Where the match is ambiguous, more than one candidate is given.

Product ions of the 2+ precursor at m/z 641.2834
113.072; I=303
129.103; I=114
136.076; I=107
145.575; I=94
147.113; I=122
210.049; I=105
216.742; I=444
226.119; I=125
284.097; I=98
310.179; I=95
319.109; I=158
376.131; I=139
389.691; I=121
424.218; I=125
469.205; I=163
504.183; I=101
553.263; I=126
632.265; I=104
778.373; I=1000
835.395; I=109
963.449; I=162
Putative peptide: [Carbamidomethyl]-M[Oxidation]NGQPQENYK
Confidence in the match: 0.75
Competing matches: something else [0.25]
Precursor neutral mass: 1280.552 Da
Peak labels:
113.072; I=303 = ?
129.103; I=114 = y1-H2O+
136.076; I=107 = imm. Y
145.575; I=94 = ?
147.113; I=122 = y1+
210.049; I=105 = ?
216.742; I=444 = ?
226.119; I=125 = internal QP
284.097; I=98 = ?
310.179; I=95 = y2+
319.109; I=158 = b2+
376.131; I=139 = b3+
389.691; I=121 = y6++
424.218; I=125 = y3+
469.205; I=163 = internal PQEN
504.183; I=101 = b4+
553.263; I=126 = y4+
632.265; I=104 = parent-H2O++
778.373; I=1000 = y6+
835.395; I=109 = ?
963.449; I=162 = y8+

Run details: The sample is from Homo sapiens. The proteins had been digested by trypsin. Fragment spectra were generated by HCD and measured on Q Exactive.